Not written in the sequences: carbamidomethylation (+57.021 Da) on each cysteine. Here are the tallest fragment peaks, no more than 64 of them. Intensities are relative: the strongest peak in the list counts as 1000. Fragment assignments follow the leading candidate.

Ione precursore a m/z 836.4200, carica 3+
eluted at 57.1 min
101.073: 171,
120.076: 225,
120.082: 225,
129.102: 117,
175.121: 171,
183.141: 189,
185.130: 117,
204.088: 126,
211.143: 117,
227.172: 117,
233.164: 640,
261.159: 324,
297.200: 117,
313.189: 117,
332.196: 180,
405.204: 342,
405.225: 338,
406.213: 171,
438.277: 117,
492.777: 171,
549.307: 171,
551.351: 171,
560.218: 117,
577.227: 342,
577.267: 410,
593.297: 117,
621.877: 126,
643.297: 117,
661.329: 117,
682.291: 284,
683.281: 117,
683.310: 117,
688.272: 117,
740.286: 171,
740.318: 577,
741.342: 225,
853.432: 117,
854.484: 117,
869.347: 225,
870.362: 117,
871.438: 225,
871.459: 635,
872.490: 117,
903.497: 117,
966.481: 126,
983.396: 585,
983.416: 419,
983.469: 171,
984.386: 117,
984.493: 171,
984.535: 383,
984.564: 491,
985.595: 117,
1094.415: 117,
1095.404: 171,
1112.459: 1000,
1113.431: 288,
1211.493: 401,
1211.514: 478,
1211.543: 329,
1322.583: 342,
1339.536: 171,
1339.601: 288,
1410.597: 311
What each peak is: 101.07 [immonium Q] | 120.08 [immonium F] | 175.12 [y1] | 185.13 [LA internal] | 211.14 [PI internal] | 227.17 [II internal] | 233.16 [a2] | 261.16 [b2] | 313.19 [LAQ internal] | 332.20 [b3] | 405.20 [y3] | 406.21 [y3+i] | 560.22 [y5-17] | 577.27 [y5] | 643.30 [b7-18] | 661.33 [b7] | 740.32 [y6] | 741.34 [b8-17] | 853.43 [b9-18] | 869.35 [y7] | 870.36 [y7+i] | 871.46 [b9] | 983.42 [y8] | 984.56 [b10] | 1094.42 [y9-18] | 1095.40 [y9-17] | 1112.46 [y9] | 1211.51 [y10] | 1322.58 [y11-17] | 1339.60 [y11] | 1410.60 [y12]
Suggested sequence: LFASQGGPIILAQVENEYGDTER (0.99)
Chemical formula: C110H171N29O38
Error: +1.7 ppm
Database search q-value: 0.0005
Source protein: Beta-galactosidase (VIT_07s0031g02480, D7SWF1)
Protein positions: 163-185
Organism: Vitis vinifera
Neutral mass: 2506.238 Da
Residues the ladder does not order: L1-F2, S4-G7, P8-I9, G19-D20, T21-E22

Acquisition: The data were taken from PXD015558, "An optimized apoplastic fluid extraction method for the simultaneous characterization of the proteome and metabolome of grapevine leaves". The sample was taken from Vitis vinifera. Sample conditions: material: leaf apoplastic fluid; extract: apoplastic proteins, methanol/ammonium acetate precipitated, in-gel trypsin digest. The peptides come from proteins digested with trypsin. Which instrument? TripleTOF 6600.